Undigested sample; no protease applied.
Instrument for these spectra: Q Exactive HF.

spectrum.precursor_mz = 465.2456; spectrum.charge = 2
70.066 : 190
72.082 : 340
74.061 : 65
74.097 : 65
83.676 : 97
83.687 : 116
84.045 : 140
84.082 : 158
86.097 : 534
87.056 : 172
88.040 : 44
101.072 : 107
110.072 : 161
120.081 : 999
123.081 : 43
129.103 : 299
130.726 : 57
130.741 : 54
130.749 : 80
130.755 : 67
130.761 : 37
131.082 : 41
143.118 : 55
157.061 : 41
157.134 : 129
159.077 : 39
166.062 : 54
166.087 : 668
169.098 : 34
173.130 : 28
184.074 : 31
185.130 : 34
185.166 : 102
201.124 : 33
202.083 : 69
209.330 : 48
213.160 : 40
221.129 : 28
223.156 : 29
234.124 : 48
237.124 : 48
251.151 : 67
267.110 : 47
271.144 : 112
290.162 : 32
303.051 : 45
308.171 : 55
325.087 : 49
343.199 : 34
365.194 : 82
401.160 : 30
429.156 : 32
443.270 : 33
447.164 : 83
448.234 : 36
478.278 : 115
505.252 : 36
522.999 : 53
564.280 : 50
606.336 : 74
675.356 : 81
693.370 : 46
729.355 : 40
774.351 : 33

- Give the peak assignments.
  Imm-F 120.081 | y1 166.087 | Imm-L/I 86.097 | Imm-V 72.082 | Imm-H 110.072 | Imm-Q-NH3 84.045 | b5 478.278 | Imm-Q 101.072 | b4 365.194 | b7-H2O 675.356 | b6 606.336 | a2 143.118 | b3 308.171 | y2 237.124 | b7 693.370 | int(SA-CO) 131.082 | int(SA) 159.077 | b3-H2O 290.162

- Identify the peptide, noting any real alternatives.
  AVHGIQSAF
ID confidence: 99%

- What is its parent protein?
  Mediator of RNA polymerase II transcription subunit 6 (MED6, O75586), residues 122 to 130.

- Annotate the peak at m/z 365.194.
  m/z 365.194 = b4; the first 4 residues (AVHG), charge 1+.